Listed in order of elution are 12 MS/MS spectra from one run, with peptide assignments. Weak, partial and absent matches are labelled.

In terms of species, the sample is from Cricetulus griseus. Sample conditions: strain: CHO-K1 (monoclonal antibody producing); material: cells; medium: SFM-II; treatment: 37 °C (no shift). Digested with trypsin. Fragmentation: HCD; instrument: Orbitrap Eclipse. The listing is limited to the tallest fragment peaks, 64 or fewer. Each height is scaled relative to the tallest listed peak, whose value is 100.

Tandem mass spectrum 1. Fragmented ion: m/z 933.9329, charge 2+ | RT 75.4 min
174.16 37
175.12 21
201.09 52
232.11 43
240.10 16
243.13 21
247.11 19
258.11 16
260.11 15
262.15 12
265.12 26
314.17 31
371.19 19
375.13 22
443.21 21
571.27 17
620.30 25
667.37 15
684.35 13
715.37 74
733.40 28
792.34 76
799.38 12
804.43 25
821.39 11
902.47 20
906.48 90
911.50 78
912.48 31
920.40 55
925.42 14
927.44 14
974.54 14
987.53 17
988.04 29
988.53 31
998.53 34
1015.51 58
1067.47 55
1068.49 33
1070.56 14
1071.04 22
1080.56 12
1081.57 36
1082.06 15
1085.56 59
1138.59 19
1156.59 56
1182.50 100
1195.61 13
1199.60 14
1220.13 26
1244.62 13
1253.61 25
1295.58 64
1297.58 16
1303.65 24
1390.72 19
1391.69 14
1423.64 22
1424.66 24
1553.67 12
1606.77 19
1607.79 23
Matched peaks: y1 +R at 175.12 | y6 at 715.37 | y8 +PV at 911.50 | y9 +S at 998.53 | y10 +S at 1085.56 | y11 +A at 1156.59 | y12 +F at 1303.65 | y13 +S at 1390.72 | y15 +DT at 1606.77 | b2 +C[Carbamidomethyl]V at 260.11 | b3 +D at 375.13 | y11-H2O at 1138.59 | a2 at 232.11 | internal SSPV at 371.19 | y15 isotope at 1607.79
Proposed peptide: C[Carbamidomethyl]VDTSFASSPVPESNLR picked at isotope +1 (0.99)

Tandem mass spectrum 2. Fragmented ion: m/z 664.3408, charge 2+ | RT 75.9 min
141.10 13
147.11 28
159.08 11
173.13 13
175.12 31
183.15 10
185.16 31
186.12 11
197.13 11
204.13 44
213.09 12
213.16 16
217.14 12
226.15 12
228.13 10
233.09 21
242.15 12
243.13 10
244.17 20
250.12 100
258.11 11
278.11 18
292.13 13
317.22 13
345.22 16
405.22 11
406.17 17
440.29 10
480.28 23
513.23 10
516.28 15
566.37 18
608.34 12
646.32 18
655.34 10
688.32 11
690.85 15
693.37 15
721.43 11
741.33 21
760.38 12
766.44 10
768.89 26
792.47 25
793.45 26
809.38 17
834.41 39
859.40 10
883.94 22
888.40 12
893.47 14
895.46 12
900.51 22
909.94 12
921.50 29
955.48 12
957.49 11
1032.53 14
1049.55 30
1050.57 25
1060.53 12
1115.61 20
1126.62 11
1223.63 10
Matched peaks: y1 +K at 147.11 | y2 +G at 204.13 | y3 +I at 317.22 | y4 +Y at 480.28 | y5 +Q at 608.34 | y6 +L at 721.43 | y7 +A at 792.47 | y8 +E at 921.50 | y9 +Q at 1049.55 | b2 +NY at 278.11 | b3 +Q at 406.17 | y2-H2O at 186.12 | y9-NH3 at 1032.53 | y9-H2O++ at 516.28 | a2 at 250.12 | internal LQY at 405.22
Proposed peptide: NYQEALQYIGK picked at isotope +1 (0.99)

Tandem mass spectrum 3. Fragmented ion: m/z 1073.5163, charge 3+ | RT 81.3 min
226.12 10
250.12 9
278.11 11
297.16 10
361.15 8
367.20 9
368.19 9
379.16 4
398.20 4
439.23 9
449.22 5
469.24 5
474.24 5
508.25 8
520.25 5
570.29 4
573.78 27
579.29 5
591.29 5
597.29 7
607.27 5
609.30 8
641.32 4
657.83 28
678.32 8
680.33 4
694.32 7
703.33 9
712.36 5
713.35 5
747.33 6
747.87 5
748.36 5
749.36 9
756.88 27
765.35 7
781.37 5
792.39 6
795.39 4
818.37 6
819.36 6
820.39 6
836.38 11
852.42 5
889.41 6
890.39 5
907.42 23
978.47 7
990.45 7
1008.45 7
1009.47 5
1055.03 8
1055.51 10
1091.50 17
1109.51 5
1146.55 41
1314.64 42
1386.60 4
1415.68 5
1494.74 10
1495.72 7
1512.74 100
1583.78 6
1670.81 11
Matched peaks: y4 at 449.22 | y5 +A at 520.25 | y6 +A at 591.29 | y7 +S at 678.32 | y8 +A at 749.36 | y9 +A at 820.39 | y11 +AS at 978.47 | y13 +PA at 1146.55 | y13++ at 573.78 | y14++ +A at 609.30 | y15 +P at 1314.64 | y15++ at 657.83 | y16 +T at 1415.68 | y17 +P at 1512.74 | y17++ at 756.88 | y18 +A at 1583.78 | y18++ at 792.39 | y19 +S at 1670.81 | y24++ at 1055.03 | b2 +NY at 278.11 | b3 +T at 379.16 | b5 +LD at 607.27 | b7 +SA at 765.35 | b8 +A at 836.38 | b9 +A at 907.42 | b10 +T at 1008.45 | b11 +T at 1109.51 | y17-H2O at 1494.74 | y17-NH3 at 1495.72 | y17-H2O++ at 747.87 | y17-NH3++ at 748.36 | b3-H2O at 361.15 | b4-H2O at 474.24 | b7-H2O at 747.33 | b8-H2O at 818.37 | b8-NH3 at 819.36 | b9-H2O at 889.41 | b9-NH3 at 890.39 | b10-H2O at 990.45 | b11-H2O at 1091.50 | a2 at 250.12 | internal PQ at 226.12 | internal PQA at 297.16 | internal APTP at 367.20 | internal PQAA at 368.19 | internal TPQA at 398.20 | internal PQAAA at 439.23 | internal PAASAA at 469.24
Proposed peptide: NYTLDSAAATTPQAAASAPTPAPAASAASAAAC[Carbamidomethyl]AK picked at isotope +1 (0.90)

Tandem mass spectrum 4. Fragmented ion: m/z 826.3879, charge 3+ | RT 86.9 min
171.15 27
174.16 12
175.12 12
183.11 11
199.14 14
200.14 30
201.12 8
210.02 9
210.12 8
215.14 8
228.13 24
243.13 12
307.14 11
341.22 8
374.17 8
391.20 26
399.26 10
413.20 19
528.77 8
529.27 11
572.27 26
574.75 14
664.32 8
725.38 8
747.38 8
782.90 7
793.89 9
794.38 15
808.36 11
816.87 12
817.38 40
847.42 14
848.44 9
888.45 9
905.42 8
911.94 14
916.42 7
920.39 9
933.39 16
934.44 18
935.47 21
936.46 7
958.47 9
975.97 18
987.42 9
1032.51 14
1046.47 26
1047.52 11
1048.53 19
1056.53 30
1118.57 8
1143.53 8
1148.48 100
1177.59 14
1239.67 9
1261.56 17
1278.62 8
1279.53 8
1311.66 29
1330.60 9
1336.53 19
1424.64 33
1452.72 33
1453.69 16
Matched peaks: y7 at 725.38 | y8 +Y at 888.45 | y10 +PA at 1056.53 | y10++ at 528.77 | y12 +NC[Carbamidomethyl] at 1330.60 | b9 at 933.39 | b10 +L at 1046.47 | y2-H2O at 200.14 | y2-NH3 at 201.12 | y10++ isotope at 529.27
Proposed peptide: SDDKEAVGMLVNC[Carbamidomethyl]PAYYSVSAAK picked at isotope +2 (0.90)

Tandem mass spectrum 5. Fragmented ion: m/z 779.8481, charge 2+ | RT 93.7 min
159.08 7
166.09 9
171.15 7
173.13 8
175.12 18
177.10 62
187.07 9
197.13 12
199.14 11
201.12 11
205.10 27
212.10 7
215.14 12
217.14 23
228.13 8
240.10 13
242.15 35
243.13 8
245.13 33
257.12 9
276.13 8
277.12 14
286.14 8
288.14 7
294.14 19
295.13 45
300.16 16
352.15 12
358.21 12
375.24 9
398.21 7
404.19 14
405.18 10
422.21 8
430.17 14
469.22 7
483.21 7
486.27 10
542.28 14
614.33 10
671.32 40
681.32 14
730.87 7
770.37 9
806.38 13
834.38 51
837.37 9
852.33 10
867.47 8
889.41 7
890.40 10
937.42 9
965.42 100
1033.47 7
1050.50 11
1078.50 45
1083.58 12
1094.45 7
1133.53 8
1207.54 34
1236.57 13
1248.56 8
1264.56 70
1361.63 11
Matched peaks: y2 +FE at 295.13 | y3 +G at 352.15 | b2 +IQ at 242.15 | b5 +YHE at 671.32 | b6 +Y at 834.38 | b7 +M at 965.42 | b7++ at 483.21 | b8 +L at 1078.50 | b9 +E at 1207.54 | b10 +G at 1264.56 | y2-H2O at 277.12 | a6 at 806.38 | a7 at 937.42 | a10 at 1236.57 | internal EG-CO at 159.08 | internal GF-CO at 177.10 | internal EG at 187.07 | internal GF at 205.10 | internal LE-CO at 215.14 | internal ML-CO at 217.14 | internal LE at 243.13 | internal ML at 245.13 | internal LEG at 300.16 | internal YHE at 430.17
Proposed peptide: IQYHEYMLEGFE (0.99)

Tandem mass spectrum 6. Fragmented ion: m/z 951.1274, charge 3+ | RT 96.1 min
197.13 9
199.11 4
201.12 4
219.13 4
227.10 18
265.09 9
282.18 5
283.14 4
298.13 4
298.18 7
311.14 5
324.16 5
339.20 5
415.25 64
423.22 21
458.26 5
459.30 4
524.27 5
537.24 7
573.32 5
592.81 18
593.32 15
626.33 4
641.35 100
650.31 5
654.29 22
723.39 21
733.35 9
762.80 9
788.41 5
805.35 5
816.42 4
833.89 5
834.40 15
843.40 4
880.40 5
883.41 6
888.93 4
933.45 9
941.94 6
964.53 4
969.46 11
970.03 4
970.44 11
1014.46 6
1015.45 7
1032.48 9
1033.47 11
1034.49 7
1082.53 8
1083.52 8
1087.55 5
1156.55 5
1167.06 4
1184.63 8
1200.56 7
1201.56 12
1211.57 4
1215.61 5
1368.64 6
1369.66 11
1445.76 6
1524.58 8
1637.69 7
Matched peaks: y3++ +SYK at 199.11 | y5 +PC[Carbamidomethyl] at 654.29 | y9 at 1082.53 | b2 +LS at 201.12 | b9 at 1032.48 | b11 +PA at 1200.56 | b13 +PA at 1368.64 | y15-H2O++ at 816.42 | b9-H2O at 1014.46 | y9 isotope at 1083.52 | b11 isotope at 1201.56
Proposed peptide: LSESEHYSVPAPALGTQLSLDPC[Carbamidomethyl]SYK picked at isotope +2 (0.65)

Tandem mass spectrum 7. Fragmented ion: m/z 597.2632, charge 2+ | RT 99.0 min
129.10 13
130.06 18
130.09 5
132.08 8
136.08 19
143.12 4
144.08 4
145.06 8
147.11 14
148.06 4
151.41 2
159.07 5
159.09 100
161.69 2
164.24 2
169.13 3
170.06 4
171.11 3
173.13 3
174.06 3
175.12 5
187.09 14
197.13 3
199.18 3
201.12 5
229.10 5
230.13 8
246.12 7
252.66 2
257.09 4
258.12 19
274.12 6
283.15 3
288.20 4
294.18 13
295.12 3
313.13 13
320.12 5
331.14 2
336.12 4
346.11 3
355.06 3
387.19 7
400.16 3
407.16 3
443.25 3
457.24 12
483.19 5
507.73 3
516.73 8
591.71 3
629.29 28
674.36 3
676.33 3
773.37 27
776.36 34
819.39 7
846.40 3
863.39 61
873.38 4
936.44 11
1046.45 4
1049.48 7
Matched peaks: y1 +K at 147.11 | y2 +F at 294.18 | y3 +Y at 457.24 | y5 +GD at 629.29 | y6 +F at 776.36 | y7 +S at 863.39 | y8 +W at 1049.48 | b2 +GS at 145.06 | b3 +W at 331.14 | y1-H2O at 129.10 | y1-NH3 at 130.09 | y8-NH3++ at 516.73 | b3-H2O at 313.13 | b4-H2O at 400.16 | internal SW-CO at 246.12 | internal SW at 274.12 | internal FGD at 320.12 | internal GDY at 336.12 | internal SFGD at 407.16 | internal FGDY at 483.19 | Imm-Y at 136.08 | Imm-W at 159.09
Proposed peptide: GSWSFGDYFK (0.99)

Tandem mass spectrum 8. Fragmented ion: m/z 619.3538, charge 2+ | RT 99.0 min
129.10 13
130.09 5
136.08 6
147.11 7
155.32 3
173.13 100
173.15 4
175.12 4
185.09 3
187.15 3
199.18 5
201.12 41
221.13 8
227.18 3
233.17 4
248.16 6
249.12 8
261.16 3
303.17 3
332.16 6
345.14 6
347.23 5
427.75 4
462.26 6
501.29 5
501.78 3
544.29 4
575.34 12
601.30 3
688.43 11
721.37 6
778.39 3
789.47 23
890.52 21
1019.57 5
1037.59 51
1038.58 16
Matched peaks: y1 +K at 147.11 | y2 +T at 248.16 | y3 +V at 347.23 | y4 +D at 462.26 | y5 +I at 575.34 | y6 +L at 688.43 | y7 +T at 789.47 | y8 +T at 890.52 | y9 +F at 1037.59 | b2 +TV at 201.12 | y1-H2O at 129.10 | y1-NH3 at 130.09 | y9-H2O at 1019.57 | a2 at 173.13 | internal LI-CO at 199.18 | internal FT-CO at 221.13 | internal LI at 227.18 | internal FT at 249.12
Proposed peptide: TVFTTLIDVTK (0.99)

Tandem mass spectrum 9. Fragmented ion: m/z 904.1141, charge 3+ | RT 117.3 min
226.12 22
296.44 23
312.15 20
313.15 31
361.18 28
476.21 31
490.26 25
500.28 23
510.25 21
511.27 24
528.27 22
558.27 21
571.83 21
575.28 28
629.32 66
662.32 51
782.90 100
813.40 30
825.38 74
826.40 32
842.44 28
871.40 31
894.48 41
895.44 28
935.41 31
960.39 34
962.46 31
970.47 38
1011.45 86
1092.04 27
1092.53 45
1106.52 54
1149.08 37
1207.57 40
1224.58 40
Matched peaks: y3 +GER at 361.18 | y4 +N[Deamidated] at 476.21 | y5 +V at 575.28 | y6 +S at 662.32 | y7 +Y at 825.38 | y8 +W at 1011.45 | y10 +NV at 1224.58 | y19++ at 1092.04 | b5 at 528.27 | y9-H2O at 1092.53 | b5-H2O at 510.25
Proposed peptide: EGDLLFTVAKDPTVNVWYSVN[Deamidated]GER (0.90)

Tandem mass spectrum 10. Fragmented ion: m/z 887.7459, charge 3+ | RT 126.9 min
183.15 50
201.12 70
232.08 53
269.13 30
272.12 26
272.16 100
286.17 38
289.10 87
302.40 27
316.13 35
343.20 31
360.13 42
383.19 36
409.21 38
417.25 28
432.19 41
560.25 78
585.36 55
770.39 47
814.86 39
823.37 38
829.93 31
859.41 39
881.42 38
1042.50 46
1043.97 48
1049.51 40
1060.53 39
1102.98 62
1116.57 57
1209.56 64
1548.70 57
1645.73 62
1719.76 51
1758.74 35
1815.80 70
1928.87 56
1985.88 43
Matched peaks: y3 +LGP at 286.17 | y4 +G at 343.20 | b2 +SL at 201.12 | b3 +A at 272.16 | b4 +C[Carbamidomethyl] at 432.19 | b5 +Q at 560.25 | b7 +PI at 770.39 | b21++ at 1102.98 | precursor-H2O+++ at 881.42 | internal AC[Carbamidomethyl]Q at 360.13
Proposed peptide: SLAC[Carbamidomethyl]QPISFSGFGAEHDDLGDLGLGP picked at isotope +1 (0.90)

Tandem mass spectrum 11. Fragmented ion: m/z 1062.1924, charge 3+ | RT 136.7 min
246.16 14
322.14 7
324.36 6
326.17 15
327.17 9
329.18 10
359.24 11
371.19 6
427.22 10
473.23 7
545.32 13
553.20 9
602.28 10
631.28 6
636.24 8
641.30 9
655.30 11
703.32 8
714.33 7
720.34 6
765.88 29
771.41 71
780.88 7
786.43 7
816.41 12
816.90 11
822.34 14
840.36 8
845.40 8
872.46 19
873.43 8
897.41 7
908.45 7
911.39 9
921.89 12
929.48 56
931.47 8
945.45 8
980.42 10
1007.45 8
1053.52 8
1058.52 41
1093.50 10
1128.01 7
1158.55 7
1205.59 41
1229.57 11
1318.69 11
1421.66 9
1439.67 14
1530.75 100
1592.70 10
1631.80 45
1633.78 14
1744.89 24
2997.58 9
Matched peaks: y2 +AR at 246.16 | y3 +I at 359.24 | y4 +W at 545.32 | y6 +PE at 771.41 | y7 +T at 872.46 | y8 +G at 929.48 | y9 +E at 1058.52 | y10 +F at 1205.59 | y11 +L at 1318.69 | y13 +PD at 1530.75 | y13++ at 765.88 | y14 +T at 1631.80 | y14++ at 816.41 | y15 +I at 1744.89 | b3 +SAY at 322.14 | b5 +C[Carbamidomethyl]A at 553.20 | b8 +TSV at 840.36 | b9 +A at 911.39 | b14 at 1439.67 | b6-H2O at 636.24 | b8-H2O at 822.34 | b10-H2O at 980.42 | b11-H2O at 1093.50 | b14-H2O at 1421.66 | internal PDL at 326.17 | internal LTN at 329.18 | internal PDLFE at 602.28
Proposed peptide: SAYC[Carbamidomethyl]ATSVASLTNIITPDLFEGTPEWIAR picked at isotope +1 (0.99)

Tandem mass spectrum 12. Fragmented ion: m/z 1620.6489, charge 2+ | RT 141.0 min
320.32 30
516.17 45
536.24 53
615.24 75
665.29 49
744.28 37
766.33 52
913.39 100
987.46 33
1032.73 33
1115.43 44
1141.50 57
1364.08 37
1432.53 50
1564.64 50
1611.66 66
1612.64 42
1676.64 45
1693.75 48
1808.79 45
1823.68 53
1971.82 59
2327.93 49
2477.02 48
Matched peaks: y4 at 536.24 | y5 +E at 665.29 | y6 +T at 766.33 | y7 +F at 913.39 | y9 +EV at 1141.50 | y13 at 1693.75 | y14 +D at 1808.79 | y15 +Y at 1971.82 | b5 at 516.17 | b6 +V at 615.24 | b7 +E at 744.28 | b12 at 1432.53 | b14 +DE at 1676.64 | b15 +F at 1823.68 | b19 at 2327.93 | precursor-H2O++ at 1611.66
Proposed peptide: C[Pyro-carbamidomethyl]AVSDVEMQEHYDEFFEEVFTEMEEK (0.70)